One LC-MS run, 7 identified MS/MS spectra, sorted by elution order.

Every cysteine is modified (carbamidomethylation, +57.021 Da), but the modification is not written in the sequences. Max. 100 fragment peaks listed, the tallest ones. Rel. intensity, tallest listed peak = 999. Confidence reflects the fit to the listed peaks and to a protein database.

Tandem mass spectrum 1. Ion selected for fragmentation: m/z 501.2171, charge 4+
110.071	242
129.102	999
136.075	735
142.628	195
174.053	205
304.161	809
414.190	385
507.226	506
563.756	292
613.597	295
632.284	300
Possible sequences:
- YKDGCDHIGEHRDDER: 0.90
PTMs: only the fixed ones
Formula: C80H120N28O31S
Order not shown by the fragments: K2-D6, G9-E10, H11-D14, E15-R16
Fragment annotation:
imm(H) 110.071
imm(Y) 136.075
y2 304.161
y6^2+ 414.190
y8^2+ 507.226
y9^2+ 563.756
y15^3+ 613.597
y10^2+ 632.284

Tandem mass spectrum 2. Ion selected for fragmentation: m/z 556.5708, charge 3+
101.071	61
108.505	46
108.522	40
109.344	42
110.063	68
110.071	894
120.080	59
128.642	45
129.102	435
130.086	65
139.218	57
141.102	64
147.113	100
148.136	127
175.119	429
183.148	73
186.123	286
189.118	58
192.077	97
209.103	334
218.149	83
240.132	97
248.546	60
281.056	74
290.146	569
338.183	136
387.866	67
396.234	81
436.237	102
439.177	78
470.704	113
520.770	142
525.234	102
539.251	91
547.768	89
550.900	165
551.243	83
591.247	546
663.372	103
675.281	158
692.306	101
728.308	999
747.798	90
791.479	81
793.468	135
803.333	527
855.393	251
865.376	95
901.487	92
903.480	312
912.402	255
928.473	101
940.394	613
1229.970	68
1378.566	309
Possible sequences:
- RMEEEQHHWDDR: 0.99
PTMs: none
Formula: C68H98N24O24S
Order not shown by the fragments: R1-E3, W9-D10
Fragment annotation:
imm(Q) 101.071
imm(H) 110.071
y1 175.119
b3^2+ 209.103
y2 290.146
b7^2+ 470.704
precursor-NH3^3+ 550.900
y4 591.247
b5 675.281
y5 728.308
y11-NH3^2+ 747.798
b6 803.333
y6 865.376
a7 912.402
b7 940.394
b10 1378.566

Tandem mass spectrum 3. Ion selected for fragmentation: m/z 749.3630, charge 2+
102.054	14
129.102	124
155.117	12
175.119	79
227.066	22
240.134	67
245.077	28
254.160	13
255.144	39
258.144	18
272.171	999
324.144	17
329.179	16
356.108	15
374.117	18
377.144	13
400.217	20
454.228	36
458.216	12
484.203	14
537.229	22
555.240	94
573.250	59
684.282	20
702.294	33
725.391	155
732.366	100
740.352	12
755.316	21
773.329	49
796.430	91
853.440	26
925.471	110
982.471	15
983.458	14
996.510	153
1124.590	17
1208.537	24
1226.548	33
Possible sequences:
- EDEKAEAPLAGDPR: 0.99
PTMs: none
Formula: C62H100N18O25
Order not shown by the fragments: E1-D2, P8-L9, A10-D12
Fragment annotation:
a1 102.054
y1 175.119
b2-H2O 227.066
int(EK-H2O) 240.134
b2 245.077
y2-H2O 254.160
y2-NH3 255.144
int(EK) 258.144
y2 272.171
int(EKA) 329.179
b3-H2O 356.108
b3 374.117
int(KAEA) 400.217
int(PLAGD) 454.228
b4-H2O 484.203
b5-H2O 555.240
b5 573.250
b6-H2O 684.282
b6 702.294
y7 725.391
precursor-H2O^2+ 740.352
b7-H2O 755.316
b7 773.329
y8 796.430
y9 925.471
b9 983.458
y10 996.510
b12-H2O 1208.537
b12 1226.548

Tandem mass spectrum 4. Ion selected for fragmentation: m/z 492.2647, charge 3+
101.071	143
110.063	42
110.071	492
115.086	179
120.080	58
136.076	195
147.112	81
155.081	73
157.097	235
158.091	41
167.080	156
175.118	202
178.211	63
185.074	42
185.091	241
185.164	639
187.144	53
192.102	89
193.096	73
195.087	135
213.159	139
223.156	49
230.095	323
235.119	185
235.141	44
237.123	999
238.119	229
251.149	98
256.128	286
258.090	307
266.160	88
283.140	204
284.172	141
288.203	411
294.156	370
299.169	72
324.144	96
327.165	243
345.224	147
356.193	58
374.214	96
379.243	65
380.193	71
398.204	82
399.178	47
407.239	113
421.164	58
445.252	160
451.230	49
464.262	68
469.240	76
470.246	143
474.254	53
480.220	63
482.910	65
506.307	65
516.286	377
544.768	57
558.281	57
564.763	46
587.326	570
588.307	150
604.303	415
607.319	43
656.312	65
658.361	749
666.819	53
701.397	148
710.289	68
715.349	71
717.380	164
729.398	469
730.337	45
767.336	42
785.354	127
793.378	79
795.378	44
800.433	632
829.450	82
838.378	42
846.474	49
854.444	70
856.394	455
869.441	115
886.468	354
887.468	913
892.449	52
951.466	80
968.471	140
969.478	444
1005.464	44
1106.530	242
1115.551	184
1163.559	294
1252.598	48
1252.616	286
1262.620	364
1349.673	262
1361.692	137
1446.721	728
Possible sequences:
- LVVGHLAEADWHK: 0.99
PTMs: none
Formula: C68H103N19O18
Order not shown by the fragments: A9-D10
Fragment annotation:
imm(H) 110.071
y1 147.112
a2 185.164
b2 213.159
y2-H2O 266.160
y2 284.172
int(VGH) 294.156
int(VGHL) 407.239
int(HLAE) 451.230
y3 470.246
b5 506.307
y9-H2O^2+ 544.768
y5 656.312
y6-H2O 767.336
y6 785.354
y7-H2O 838.378
y7 856.394
y8-H2O 951.466
y8 969.478
y9 1106.530
y10 1163.559
y11 1262.620
y12 1361.692
Likely co-fragmented peptide: TYPCPPHFNHLGSDVAR (4+, m/z 492.73): y1 175.118, y3 345.224, y6 604.303, y8 854.444, y10 1115.551, y11 1252.616, y12 1349.673, y13 1446.721

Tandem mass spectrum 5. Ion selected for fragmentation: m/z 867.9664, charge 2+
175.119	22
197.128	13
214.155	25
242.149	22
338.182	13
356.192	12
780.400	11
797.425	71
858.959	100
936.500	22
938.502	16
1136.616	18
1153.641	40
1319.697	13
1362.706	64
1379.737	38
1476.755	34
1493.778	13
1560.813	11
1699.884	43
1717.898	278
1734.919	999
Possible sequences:
- QLNPESIRPGGPGGLSR: 0.90
PTMs: none
Formula: C73H123N25O24
Order not shown by the fragments: Q1-L2, P4-E5, S6-R8, P9-S16
Fragment annotation:
y1 175.119
a2 214.155
b2 242.149
b3-H2O 338.182
b3 356.192
y9-NH3 780.400
y9 797.425
precursor-H2O^2+ 858.959
y10-NH3 936.500
b8 938.502
y12-NH3 1136.616
y12 1153.641
y14-NH3 1362.706
y14 1379.737
y15-NH3 1476.755
y15 1493.778
b16 1560.813
precursor 1734.919

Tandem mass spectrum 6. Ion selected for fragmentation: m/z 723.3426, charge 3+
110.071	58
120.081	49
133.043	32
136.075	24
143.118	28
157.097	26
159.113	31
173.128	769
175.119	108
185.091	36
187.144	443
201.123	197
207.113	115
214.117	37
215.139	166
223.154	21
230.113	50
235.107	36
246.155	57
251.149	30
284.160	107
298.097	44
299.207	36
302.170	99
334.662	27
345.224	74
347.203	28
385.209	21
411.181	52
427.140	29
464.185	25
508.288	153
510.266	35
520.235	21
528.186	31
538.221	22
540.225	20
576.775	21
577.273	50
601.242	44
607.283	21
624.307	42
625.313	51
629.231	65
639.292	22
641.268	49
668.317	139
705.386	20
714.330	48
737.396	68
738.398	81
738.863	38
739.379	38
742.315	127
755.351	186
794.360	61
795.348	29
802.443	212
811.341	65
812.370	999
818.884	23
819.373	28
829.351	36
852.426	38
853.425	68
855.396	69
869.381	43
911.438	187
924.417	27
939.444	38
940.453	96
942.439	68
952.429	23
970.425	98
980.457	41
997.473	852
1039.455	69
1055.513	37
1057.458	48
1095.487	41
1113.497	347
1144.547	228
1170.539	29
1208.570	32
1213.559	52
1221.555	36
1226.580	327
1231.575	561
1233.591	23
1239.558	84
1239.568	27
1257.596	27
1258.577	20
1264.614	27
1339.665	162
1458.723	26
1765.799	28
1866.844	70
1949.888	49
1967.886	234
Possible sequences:
- SLTTECHLLDSVGSCYVAR: 0.99
PTMs: only the fixed ones
Formula: C90H146N26O32S2
Order not shown by the fragments: S1-L2
Fragment annotation:
imm(H) 110.071
imm(C(cam)) 133.043
imm(Y) 136.075
int(VG) 157.097
a2 173.128
y1 175.119
int(LT-CO) 187.144
b2 201.123
int(LT) 215.139
int(HL-CO) 223.154
y2 246.155
int(HL) 251.149
b3-H2O 284.160
int(CH) 298.097
b3 302.170
y5^2+ 334.662
y3 345.224
b4-H2O 385.209
int(CHL) 411.181
int(ECH) 427.140
y4 508.288
int(TECH) 528.186
int(ECHL) 540.225
b10-H2O^2+ 576.775
y5 668.317
y13^2+ 738.863
y6 755.351
y7-H2O 794.360
y7-NH3 795.348
b7-H2O 811.341
y7 812.370
y14^2+ 818.884
b7 829.351
y8 911.438
b8-H2O 924.417
b8 942.439
y9-H2O 980.457
b9 1055.513
y10-H2O 1095.487
y10 1113.497
b10 1170.539
y11-H2O 1208.570
y11 1226.580
b11-H2O 1239.568
y12 1339.665
y13-H2O 1458.723
y15 1765.799
y16 1866.844
y17-H2O 1949.888
y17 1967.886

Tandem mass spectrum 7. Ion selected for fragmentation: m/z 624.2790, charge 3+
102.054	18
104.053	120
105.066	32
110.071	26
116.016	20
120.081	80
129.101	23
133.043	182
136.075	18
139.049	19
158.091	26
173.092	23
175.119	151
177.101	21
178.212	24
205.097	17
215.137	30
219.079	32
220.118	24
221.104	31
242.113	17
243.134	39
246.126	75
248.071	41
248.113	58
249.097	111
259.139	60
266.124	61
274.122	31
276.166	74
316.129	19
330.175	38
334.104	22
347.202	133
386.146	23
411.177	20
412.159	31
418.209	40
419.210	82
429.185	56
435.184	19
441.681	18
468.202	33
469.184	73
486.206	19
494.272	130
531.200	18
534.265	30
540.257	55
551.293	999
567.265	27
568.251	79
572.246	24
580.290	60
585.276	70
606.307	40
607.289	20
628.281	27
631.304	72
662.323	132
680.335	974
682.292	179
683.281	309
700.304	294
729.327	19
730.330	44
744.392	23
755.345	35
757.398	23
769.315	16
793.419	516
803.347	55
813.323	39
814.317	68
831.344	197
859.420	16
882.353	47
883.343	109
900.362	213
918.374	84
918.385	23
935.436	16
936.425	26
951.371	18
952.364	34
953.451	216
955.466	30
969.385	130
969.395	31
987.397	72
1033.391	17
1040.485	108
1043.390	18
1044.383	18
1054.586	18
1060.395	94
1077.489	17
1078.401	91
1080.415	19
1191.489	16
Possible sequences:
- QHYGVDMSCLEGFATR: 0.99
PTMs: only the fixed ones
Formula: C79H119N23O26S2
Order not shown by the fragments: Q1-H2
Fragment annotation:
imm(E) 102.054
imm(M) 104.053
imm(H) 110.071
imm(F) 120.081
imm(C(cam)) 133.043
imm(Y) 136.075
y1-NH3 158.091
int(AT) 173.092
y1 175.119
int(GF-CO) 177.101
int(GF) 205.097
int(LE-CO) 215.137
int(MS) 219.079
int(LE) 243.134
int(CL-CO) 246.126
int(SC) 248.071
b2-H2O 248.113
b2-NH3 249.097
y2-NH3 259.139
b2 266.124
int(CL) 274.122
y2 276.166
y3-NH3 330.175
int(DMS) 334.104
y3 347.202
b3-H2O 411.177
b3-NH3 412.159
b3 429.185
int(YGVD) 435.184
b4-H2O 468.202
b4-NH3 469.184
b4 486.206
y4 494.272
y5-NH3 534.265
y5 551.293
b5-H2O 567.265
b5-NH3 568.251
b5 585.276
y6-H2O 662.323
y6 680.335
b6-H2O 682.292
b6-NH3 683.281
b6 700.304
y7 793.419
y14^2+ 803.347
b7-NH3 814.317
b7 831.344
b8-H2O 900.362
b8 918.374
y8-H2O 935.436
y8-NH3 936.425
y8 953.451
y9 1040.485
b9-H2O 1060.395
b9 1078.401
b10 1191.489

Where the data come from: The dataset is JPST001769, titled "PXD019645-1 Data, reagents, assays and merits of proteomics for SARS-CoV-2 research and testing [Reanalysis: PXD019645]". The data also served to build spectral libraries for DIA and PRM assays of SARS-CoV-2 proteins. Digest: trypsin. Instrument = Orbitrap Fusion Lumos.